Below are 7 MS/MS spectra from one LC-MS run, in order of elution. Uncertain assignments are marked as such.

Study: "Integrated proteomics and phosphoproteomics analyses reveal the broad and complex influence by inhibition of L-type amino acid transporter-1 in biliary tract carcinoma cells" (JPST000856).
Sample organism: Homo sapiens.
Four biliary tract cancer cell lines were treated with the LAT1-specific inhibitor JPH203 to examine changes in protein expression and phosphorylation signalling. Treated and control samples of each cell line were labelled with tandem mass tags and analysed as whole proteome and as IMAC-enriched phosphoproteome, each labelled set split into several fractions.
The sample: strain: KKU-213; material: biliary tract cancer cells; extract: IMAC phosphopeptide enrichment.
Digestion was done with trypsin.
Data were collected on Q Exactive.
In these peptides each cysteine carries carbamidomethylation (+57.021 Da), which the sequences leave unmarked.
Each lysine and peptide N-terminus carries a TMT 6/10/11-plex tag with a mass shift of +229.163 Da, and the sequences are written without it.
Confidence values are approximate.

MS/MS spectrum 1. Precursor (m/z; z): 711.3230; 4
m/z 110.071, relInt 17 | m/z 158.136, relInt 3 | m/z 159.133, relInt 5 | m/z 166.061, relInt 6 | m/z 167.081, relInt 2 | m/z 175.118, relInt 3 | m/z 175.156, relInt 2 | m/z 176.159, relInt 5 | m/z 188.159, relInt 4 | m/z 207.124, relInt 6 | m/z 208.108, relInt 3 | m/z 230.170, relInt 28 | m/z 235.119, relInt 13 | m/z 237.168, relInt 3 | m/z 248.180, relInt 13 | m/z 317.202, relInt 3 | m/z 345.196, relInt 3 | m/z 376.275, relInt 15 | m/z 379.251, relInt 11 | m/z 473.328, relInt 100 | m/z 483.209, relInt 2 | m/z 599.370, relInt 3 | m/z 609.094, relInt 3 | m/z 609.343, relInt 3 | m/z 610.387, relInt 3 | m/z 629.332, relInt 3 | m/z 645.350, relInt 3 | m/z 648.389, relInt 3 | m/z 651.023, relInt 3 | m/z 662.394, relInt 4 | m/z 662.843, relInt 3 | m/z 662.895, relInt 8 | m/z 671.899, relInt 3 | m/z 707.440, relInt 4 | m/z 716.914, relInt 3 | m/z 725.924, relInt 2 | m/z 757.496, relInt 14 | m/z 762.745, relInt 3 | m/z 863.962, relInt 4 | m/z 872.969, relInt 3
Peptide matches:
#1 SKT(ph)PS(ph)RQS(ph)HSSSS(ph)PHPK: very low
#2 SKT(ph)PSRQS(ph)HS(ph)SSS(ph)PHPK: very low
#3 SKT(ph)PSRQSHS(ph)S(ph)SS(ph)PHPK: very low
#4 SKT(ph)PS(ph)RQSHS(ph)SSS(ph)PHPK: very low
Positional isomers that this scan does not fully resolve.
Ion assignments for the leading candidate:
m/z 110.071, relInt 17, assignment Imm-H | m/z 158.136, relInt 3, assignment ? | m/z 159.133, relInt 5, assignment ? | m/z 166.061, relInt 6, assignment ? | m/z 167.081, relInt 2, assignment ? | m/z 175.118, relInt 3, assignment ? | m/z 175.156, relInt 2, assignment ? | m/z 176.159, relInt 5, assignment ? | m/z 188.159, relInt 4, assignment ? | m/z 207.124, relInt 6, assignment int(PH-28) | m/z 208.108, relInt 3, assignment ? | m/z 230.170, relInt 28, assignment whole tag | m/z 235.119, relInt 13, assignment int(PH) | m/z 237.168, relInt 3, assignment y2(2+) | m/z 248.180, relInt 13, assignment ? | m/z 317.202, relInt 3, assignment b1 | m/z 345.196, relInt 3, assignment ? | m/z 376.275, relInt 15, assignment y1 | m/z 379.251, relInt 11, assignment b3-98(2+) | m/z 473.328, relInt 100, assignment y2 | m/z 483.209, relInt 2, assignment ? | m/z 599.370, relInt 3, assignment ? | m/z 609.094, relInt 3, assignment ? | m/z 609.343, relInt 3, assignment ? | m/z 610.387, relInt 3, assignment y3 | m/z 629.332, relInt 3, assignment ? | m/z 645.350, relInt 3, assignment ? | m/z 648.389, relInt 3, assignment ? | m/z 651.023, relInt 3, assignment ? | m/z 662.394, relInt 4, assignment ? | m/z 662.843, relInt 3, assignment ? | m/z 662.895, relInt 8, assignment ? | m/z 671.899, relInt 3, assignment ? | m/z 707.440, relInt 4, assignment y4 | m/z 716.914, relInt 3, assignment ? | m/z 725.924, relInt 2, assignment ? | m/z 757.496, relInt 14, assignment b3-98 | m/z 762.745, relInt 3, assignment ? | m/z 863.962, relInt 4, assignment ? | m/z 872.969, relInt 3, assignment ?

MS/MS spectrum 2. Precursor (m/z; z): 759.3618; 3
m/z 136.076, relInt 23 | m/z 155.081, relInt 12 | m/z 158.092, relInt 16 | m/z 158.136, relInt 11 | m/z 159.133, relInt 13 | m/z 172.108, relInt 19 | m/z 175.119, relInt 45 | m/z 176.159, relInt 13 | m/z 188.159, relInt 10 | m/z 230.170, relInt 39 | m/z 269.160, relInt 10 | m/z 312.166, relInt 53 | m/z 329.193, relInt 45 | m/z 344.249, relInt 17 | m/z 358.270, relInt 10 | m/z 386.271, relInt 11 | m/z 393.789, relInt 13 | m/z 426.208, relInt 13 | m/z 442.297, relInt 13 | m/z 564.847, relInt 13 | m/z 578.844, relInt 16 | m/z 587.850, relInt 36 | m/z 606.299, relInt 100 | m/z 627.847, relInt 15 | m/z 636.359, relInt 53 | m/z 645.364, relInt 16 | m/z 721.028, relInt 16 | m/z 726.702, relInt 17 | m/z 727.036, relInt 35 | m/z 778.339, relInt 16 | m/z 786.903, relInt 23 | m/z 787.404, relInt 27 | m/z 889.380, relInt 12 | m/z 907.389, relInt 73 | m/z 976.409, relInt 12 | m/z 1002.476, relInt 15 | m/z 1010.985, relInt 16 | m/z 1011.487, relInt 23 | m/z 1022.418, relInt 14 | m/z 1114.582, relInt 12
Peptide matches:
#1 RKASGS(ph)EN(deam)EGDYNPGR: fairly high
Order not fixed by the main ion series: K2-E7, E9-D11, Y12-N13, P14-G15
Ion assignments:
m/z 136.076, relInt 23, assignment Imm-Y | m/z 155.081, relInt 12, assignment int(PG) | m/z 158.092, relInt 16, assignment y1-17 | m/z 158.136, relInt 11, assignment ? | m/z 159.133, relInt 13, assignment ? | m/z 172.108, relInt 19, assignment ? | m/z 175.119, relInt 45, assignment y1 | m/z 176.159, relInt 13, assignment ? | m/z 188.159, relInt 10, assignment ? | m/z 230.170, relInt 39, assignment whole tag | m/z 269.160, relInt 10, assignment ? | m/z 312.166, relInt 53, assignment y3-17 | m/z 329.193, relInt 45, assignment y3 | m/z 344.249, relInt 17, assignment ? | m/z 358.270, relInt 10, assignment ? | m/z 386.271, relInt 11, assignment b1 | m/z 393.789, relInt 13, assignment ? | m/z 426.208, relInt 13, assignment y4-17 | m/z 442.297, relInt 13, assignment b4-18(2+) | m/z 564.847, relInt 13, assignment ? | m/z 578.844, relInt 16, assignment b7-98(2+) | m/z 587.850, relInt 36, assignment ? | m/z 606.299, relInt 100, assignment y5 | m/z 627.847, relInt 15, assignment ? | m/z 636.359, relInt 53, assignment b8-98(2+) | m/z 645.364, relInt 16, assignment ? | m/z 721.028, relInt 16, assignment ? | m/z 726.702, relInt 17, assignment precursor-98(3+) | m/z 727.036, relInt 35, assignment precursor-98(3+) M+1 | m/z 778.339, relInt 16, assignment ? | m/z 786.903, relInt 23, assignment b11-98(2+) | m/z 787.404, relInt 27, assignment b11-98(2+) M+1 | m/z 889.380, relInt 12, assignment y8-18 | m/z 907.389, relInt 73, assignment y8 | m/z 976.409, relInt 12, assignment ? | m/z 1002.476, relInt 15, assignment ? | m/z 1010.985, relInt 16, assignment ? | m/z 1011.487, relInt 23, assignment ? | m/z 1022.418, relInt 14, assignment y9 | m/z 1114.582, relInt 12, assignment ?

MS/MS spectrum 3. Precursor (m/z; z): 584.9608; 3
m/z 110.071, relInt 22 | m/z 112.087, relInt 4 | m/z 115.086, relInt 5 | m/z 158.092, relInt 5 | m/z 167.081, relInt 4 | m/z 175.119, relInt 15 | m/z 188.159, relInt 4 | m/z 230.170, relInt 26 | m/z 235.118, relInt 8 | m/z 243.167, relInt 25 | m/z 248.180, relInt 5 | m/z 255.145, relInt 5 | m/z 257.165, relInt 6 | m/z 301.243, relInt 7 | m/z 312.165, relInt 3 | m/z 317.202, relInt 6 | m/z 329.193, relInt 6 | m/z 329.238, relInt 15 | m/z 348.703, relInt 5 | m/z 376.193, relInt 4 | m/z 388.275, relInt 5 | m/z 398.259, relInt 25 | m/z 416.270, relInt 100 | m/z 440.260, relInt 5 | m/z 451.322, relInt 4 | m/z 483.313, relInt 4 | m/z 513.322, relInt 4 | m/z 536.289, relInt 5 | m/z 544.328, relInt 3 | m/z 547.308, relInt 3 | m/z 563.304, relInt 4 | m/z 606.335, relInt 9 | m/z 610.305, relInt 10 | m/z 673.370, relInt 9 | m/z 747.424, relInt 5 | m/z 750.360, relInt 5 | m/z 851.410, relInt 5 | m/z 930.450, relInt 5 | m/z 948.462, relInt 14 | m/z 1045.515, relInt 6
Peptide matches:
#1 VSPPPPTAS(ph)PHSNR: high
Order not fixed by the main ion series: P4-S9, P10-H11, S12-N13
Ion assignments:
m/z 110.071, relInt 22, assignment Imm-H | m/z 112.087, relInt 4, assignment Imm-R-17 | m/z 115.086, relInt 5, assignment ? | m/z 158.092, relInt 5, assignment y1-17 | m/z 167.081, relInt 4, assignment ? | m/z 175.119, relInt 15, assignment y1 | m/z 188.159, relInt 4, assignment ? | m/z 230.170, relInt 26, assignment whole tag | m/z 235.118, relInt 8, assignment int(PH) | m/z 243.167, relInt 25, assignment ? | m/z 248.180, relInt 5, assignment ? | m/z 255.145, relInt 5, assignment ? | m/z 257.165, relInt 6, assignment ? | m/z 301.243, relInt 7, assignment a1 | m/z 312.165, relInt 3, assignment ? | m/z 317.202, relInt 6, assignment ? | m/z 329.193, relInt 6, assignment ? | m/z 329.238, relInt 15, assignment b1 | m/z 348.703, relInt 5, assignment ? | m/z 376.193, relInt 4, assignment y3 | m/z 388.275, relInt 5, assignment a2 | m/z 398.259, relInt 25, assignment b2-18 | m/z 416.270, relInt 100, assignment b2 | m/z 440.260, relInt 5, assignment ? | m/z 451.322, relInt 4, assignment ? | m/z 483.313, relInt 4, assignment ? | m/z 513.322, relInt 4, assignment b3 | m/z 536.289, relInt 5, assignment ? | m/z 544.328, relInt 3, assignment ? | m/z 547.308, relInt 3, assignment ? | m/z 563.304, relInt 4, assignment ? | m/z 606.335, relInt 9, assignment ? | m/z 610.305, relInt 10, assignment y5 | m/z 673.370, relInt 9, assignment ? | m/z 747.424, relInt 5, assignment ? | m/z 750.360, relInt 5, assignment y7-98 | m/z 851.410, relInt 5, assignment y8-98 | m/z 930.450, relInt 5, assignment ? | m/z 948.462, relInt 14, assignment y9-98 | m/z 1045.515, relInt 6, assignment y10-98

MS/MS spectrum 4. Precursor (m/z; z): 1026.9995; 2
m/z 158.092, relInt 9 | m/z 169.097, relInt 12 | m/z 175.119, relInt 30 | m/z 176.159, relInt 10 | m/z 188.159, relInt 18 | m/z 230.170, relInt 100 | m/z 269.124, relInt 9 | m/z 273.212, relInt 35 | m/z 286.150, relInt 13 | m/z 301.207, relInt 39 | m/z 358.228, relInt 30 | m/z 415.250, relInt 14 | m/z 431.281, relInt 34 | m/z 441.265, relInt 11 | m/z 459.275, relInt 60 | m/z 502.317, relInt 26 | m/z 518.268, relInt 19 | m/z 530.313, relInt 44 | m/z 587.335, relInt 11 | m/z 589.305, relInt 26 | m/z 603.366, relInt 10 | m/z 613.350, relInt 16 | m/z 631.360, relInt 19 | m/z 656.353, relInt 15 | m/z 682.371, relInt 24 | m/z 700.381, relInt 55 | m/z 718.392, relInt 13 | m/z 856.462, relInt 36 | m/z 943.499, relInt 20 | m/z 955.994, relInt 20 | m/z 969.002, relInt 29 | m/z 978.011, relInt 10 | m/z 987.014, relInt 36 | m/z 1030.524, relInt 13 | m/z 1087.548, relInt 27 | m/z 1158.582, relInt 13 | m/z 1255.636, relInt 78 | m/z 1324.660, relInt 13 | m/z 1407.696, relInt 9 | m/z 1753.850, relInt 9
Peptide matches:
#1 AGTATS(ph)PAGSSPAVAGGTQR: high
Order not fixed by the main ion series: P12-V14, G16-Q19
Ion assignments:
m/z 158.092, relInt 9, assignment y1-17 | m/z 169.097, relInt 12, assignment int(PA) | m/z 175.119, relInt 30, assignment y1 | m/z 176.159, relInt 10, assignment ? | m/z 188.159, relInt 18, assignment ? | m/z 230.170, relInt 100, assignment whole tag | m/z 269.124, relInt 9, assignment ? | m/z 273.212, relInt 35, assignment a1 | m/z 286.150, relInt 13, assignment y2-17 | m/z 301.207, relInt 39, assignment b1 | m/z 358.228, relInt 30, assignment b2 | m/z 415.250, relInt 14, assignment ? | m/z 431.281, relInt 34, assignment a3 | m/z 441.265, relInt 11, assignment b3-18 | m/z 459.275, relInt 60, assignment b3 | m/z 502.317, relInt 26, assignment a4 | m/z 518.268, relInt 19, assignment y5 | m/z 530.313, relInt 44, assignment b4 | m/z 587.335, relInt 11, assignment ? | m/z 589.305, relInt 26, assignment y6 | m/z 603.366, relInt 10, assignment a5 | m/z 613.350, relInt 16, assignment b5-18 | m/z 631.360, relInt 19, assignment b5 | m/z 656.353, relInt 15, assignment ? | m/z 682.371, relInt 24, assignment ? | m/z 700.381, relInt 55, assignment b6-98 | m/z 718.392, relInt 13, assignment ? | m/z 856.462, relInt 36, assignment y9 | m/z 943.499, relInt 20, assignment y10 | m/z 955.994, relInt 20, assignment ? | m/z 969.002, relInt 29, assignment ? | m/z 978.011, relInt 10, assignment precursor-98(2+) | m/z 987.014, relInt 36, assignment ? | m/z 1030.524, relInt 13, assignment y11 | m/z 1087.548, relInt 27, assignment y12 | m/z 1158.582, relInt 13, assignment y13 | m/z 1255.636, relInt 78, assignment y14 | m/z 1324.660, relInt 13, assignment y15-98 | m/z 1407.696, relInt 9, assignment ? | m/z 1753.850, relInt 9, assignment ?

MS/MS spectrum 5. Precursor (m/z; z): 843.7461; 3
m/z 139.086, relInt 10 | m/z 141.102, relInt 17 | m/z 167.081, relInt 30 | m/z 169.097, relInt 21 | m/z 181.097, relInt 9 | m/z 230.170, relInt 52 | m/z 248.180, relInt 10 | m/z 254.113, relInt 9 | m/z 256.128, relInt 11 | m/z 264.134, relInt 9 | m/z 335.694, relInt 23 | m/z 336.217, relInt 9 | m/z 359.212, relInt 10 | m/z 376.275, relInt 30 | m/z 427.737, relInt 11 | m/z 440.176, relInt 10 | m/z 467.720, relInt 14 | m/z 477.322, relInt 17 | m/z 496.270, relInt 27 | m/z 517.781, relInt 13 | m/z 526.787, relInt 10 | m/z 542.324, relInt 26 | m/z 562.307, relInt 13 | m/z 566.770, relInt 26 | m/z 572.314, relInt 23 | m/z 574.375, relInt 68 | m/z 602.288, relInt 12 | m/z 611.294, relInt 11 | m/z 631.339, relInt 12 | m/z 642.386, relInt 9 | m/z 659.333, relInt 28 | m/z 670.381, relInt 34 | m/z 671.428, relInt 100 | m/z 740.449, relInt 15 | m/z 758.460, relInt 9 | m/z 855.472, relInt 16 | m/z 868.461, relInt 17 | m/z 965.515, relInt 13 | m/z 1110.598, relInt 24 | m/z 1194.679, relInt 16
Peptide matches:
#1 RSS(ph)QPSPTAVPASDS(ph)PPTK as its M+1 isotope: low
#2 RS(ph)SQPSPTAVPASDS(ph)PPTK as its M+1 isotope: very low
#3 RSS(ph)QPSPTAVPAS(ph)DSPPTK as its M+1 isotope: very low
#4 RS(ph)SQPSPTAVPAS(ph)DSPPTK as its M+1 isotope: very low
Positional isomers that this scan does not fully resolve.
Ion assignments for the leading candidate:
m/z 139.086, relInt 10, assignment ? | m/z 141.102, relInt 17, assignment int(PA-28) | m/z 167.081, relInt 30, assignment ? | m/z 169.097, relInt 21, assignment int(PA) | m/z 181.097, relInt 9, assignment ? | m/z 230.170, relInt 52, assignment whole tag | m/z 248.180, relInt 10, assignment ? | m/z 254.113, relInt 9, assignment ? | m/z 256.128, relInt 11, assignment int(PAS) | m/z 264.134, relInt 9, assignment ? | m/z 335.694, relInt 23, assignment b4-98(2+) | m/z 336.217, relInt 9, assignment y4(2+) | m/z 359.212, relInt 10, assignment ? | m/z 376.275, relInt 30, assignment y1 | m/z 427.737, relInt 11, assignment b6-98(2+) | m/z 440.176, relInt 10, assignment ? | m/z 467.720, relInt 14, assignment b6-18(2+) | m/z 477.322, relInt 17, assignment y2 | m/z 496.270, relInt 27, assignment ? | m/z 517.781, relInt 13, assignment ? | m/z 526.787, relInt 10, assignment b8-98(2+) | m/z 542.324, relInt 26, assignment b3-98 | m/z 562.307, relInt 13, assignment b9-98(2+) | m/z 566.770, relInt 26, assignment b8-18(2+) | m/z 572.314, relInt 23, assignment ? | m/z 574.375, relInt 68, assignment y3 | m/z 602.288, relInt 12, assignment b9-18(2+) | m/z 611.294, relInt 11, assignment b9(2+) | m/z 631.339, relInt 12, assignment ? | m/z 642.386, relInt 9, assignment ? | m/z 659.333, relInt 28, assignment ? | m/z 670.381, relInt 34, assignment b4-98 | m/z 671.428, relInt 100, assignment y4 | m/z 740.449, relInt 15, assignment y5-98 | m/z 758.460, relInt 9, assignment ? | m/z 855.472, relInt 16, assignment y6-98 | m/z 868.461, relInt 17, assignment ? | m/z 965.515, relInt 13, assignment ? | m/z 1110.598, relInt 24, assignment y9-98 | m/z 1194.679, relInt 16, assignment ?

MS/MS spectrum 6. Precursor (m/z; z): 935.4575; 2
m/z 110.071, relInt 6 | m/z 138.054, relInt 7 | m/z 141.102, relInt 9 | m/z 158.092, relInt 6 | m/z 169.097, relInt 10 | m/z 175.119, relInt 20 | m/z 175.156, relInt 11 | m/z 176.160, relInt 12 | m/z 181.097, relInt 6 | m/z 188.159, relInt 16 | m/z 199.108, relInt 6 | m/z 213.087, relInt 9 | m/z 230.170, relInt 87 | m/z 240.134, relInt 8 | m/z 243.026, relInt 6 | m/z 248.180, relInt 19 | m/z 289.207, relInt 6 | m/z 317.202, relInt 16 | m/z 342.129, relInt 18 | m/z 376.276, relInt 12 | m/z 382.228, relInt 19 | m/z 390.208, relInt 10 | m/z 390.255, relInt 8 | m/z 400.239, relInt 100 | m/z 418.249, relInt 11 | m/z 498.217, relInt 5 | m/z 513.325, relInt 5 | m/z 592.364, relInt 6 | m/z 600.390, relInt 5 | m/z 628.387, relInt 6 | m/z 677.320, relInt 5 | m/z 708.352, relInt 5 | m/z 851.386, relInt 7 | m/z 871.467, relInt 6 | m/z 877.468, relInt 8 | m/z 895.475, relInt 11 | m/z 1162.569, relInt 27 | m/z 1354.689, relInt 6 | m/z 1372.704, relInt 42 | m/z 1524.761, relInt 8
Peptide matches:
#1 ST(ph)PLPTISSSAENTR: high
Order not fixed by the main ion series: P3-L4, P5-I7, S10-E12, N13-T14
Ion assignments:
m/z 110.071, relInt 6, assignment ? | m/z 138.054, relInt 7, assignment ? | m/z 141.102, relInt 9, assignment ? | m/z 158.092, relInt 6, assignment y1-17 | m/z 169.097, relInt 10, assignment ? | m/z 175.119, relInt 20, assignment y1 | m/z 175.156, relInt 11, assignment ? | m/z 176.160, relInt 12, assignment ? | m/z 181.097, relInt 6, assignment int(PT-18) | m/z 188.159, relInt 16, assignment ? | m/z 199.108, relInt 6, assignment int(PT) | m/z 213.087, relInt 9, assignment ? | m/z 230.170, relInt 87, assignment whole tag | m/z 240.134, relInt 8, assignment ? | m/z 243.026, relInt 6, assignment ? | m/z 248.180, relInt 19, assignment ? | m/z 289.207, relInt 6, assignment a1 | m/z 317.202, relInt 16, assignment b1 | m/z 342.129, relInt 18, assignment ? | m/z 376.276, relInt 12, assignment ? | m/z 382.228, relInt 19, assignment ? | m/z 390.208, relInt 10, assignment y3 | m/z 390.255, relInt 8, assignment ? | m/z 400.239, relInt 100, assignment b2-98 | m/z 418.249, relInt 11, assignment ? | m/z 498.217, relInt 5, assignment b2 | m/z 513.325, relInt 5, assignment ? | m/z 592.364, relInt 6, assignment ? | m/z 600.390, relInt 5, assignment ? | m/z 628.387, relInt 6, assignment ? | m/z 677.320, relInt 5, assignment y6 | m/z 708.352, relInt 5, assignment b4 | m/z 851.386, relInt 7, assignment y8 | m/z 871.467, relInt 6, assignment ? | m/z 877.468, relInt 8, assignment ? | m/z 895.475, relInt 11, assignment ? | m/z 1162.569, relInt 27, assignment y11 | m/z 1354.689, relInt 6, assignment y13-18 | m/z 1372.704, relInt 42, assignment y13 | m/z 1524.761, relInt 8, assignment ?

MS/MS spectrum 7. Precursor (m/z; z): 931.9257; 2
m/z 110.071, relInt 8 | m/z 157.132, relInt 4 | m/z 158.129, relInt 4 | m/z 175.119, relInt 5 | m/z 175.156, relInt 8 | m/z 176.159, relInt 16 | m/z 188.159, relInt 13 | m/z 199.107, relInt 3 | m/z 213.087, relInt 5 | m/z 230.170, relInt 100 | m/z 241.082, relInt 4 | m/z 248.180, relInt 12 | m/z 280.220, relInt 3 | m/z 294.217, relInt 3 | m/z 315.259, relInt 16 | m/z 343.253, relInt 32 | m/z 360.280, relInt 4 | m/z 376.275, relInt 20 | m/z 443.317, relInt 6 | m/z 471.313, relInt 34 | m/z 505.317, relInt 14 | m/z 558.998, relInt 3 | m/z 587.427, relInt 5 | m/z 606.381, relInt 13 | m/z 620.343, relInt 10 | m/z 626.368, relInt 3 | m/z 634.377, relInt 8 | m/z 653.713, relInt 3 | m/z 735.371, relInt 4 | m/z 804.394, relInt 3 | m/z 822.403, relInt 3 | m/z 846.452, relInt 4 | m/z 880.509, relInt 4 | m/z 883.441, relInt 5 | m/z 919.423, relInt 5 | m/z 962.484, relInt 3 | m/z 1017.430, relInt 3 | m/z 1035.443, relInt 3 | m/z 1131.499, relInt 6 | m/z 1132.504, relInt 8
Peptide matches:
#1 LQYPDDS(ph)DDEK: high
Order not fixed by the main ion series: P4-D5, D6-S7
Ion assignments:
m/z 110.071, relInt 8, assignment ? | m/z 157.132, relInt 4, assignment ? | m/z 158.129, relInt 4, assignment ? | m/z 175.119, relInt 5, assignment ? | m/z 175.156, relInt 8, assignment ? | m/z 176.159, relInt 16, assignment ? | m/z 188.159, relInt 13, assignment ? | m/z 199.107, relInt 3, assignment ? | m/z 213.087, relInt 5, assignment int(PD) | m/z 230.170, relInt 100, assignment whole tag | m/z 241.082, relInt 4, assignment ? | m/z 248.180, relInt 12, assignment ? | m/z 280.220, relInt 3, assignment ? | m/z 294.217, relInt 3, assignment ? | m/z 315.259, relInt 16, assignment a1 | m/z 343.253, relInt 32, assignment b1 | m/z 360.280, relInt 4, assignment ? | m/z 376.275, relInt 20, assignment y1 | m/z 443.317, relInt 6, assignment a2 | m/z 471.313, relInt 34, assignment b2 | m/z 505.317, relInt 14, assignment y2 | m/z 558.998, relInt 3, assignment ? | m/z 587.427, relInt 5, assignment ? | m/z 606.381, relInt 13, assignment a3 | m/z 620.343, relInt 10, assignment y3 | m/z 626.368, relInt 3, assignment ? | m/z 634.377, relInt 8, assignment b3 | m/z 653.713, relInt 3, assignment ? | m/z 735.371, relInt 4, assignment y4 | m/z 804.394, relInt 3, assignment y5-98 | m/z 822.403, relInt 3, assignment ? | m/z 846.452, relInt 4, assignment b5 | m/z 880.509, relInt 4, assignment ? | m/z 883.441, relInt 5, assignment ? | m/z 919.423, relInt 5, assignment y6-98 | m/z 962.484, relInt 3, assignment ? | m/z 1017.430, relInt 3, assignment ? | m/z 1035.443, relInt 3, assignment ? | m/z 1131.499, relInt 6, assignment y8-98 | m/z 1132.504, relInt 8, assignment y8-98 M+1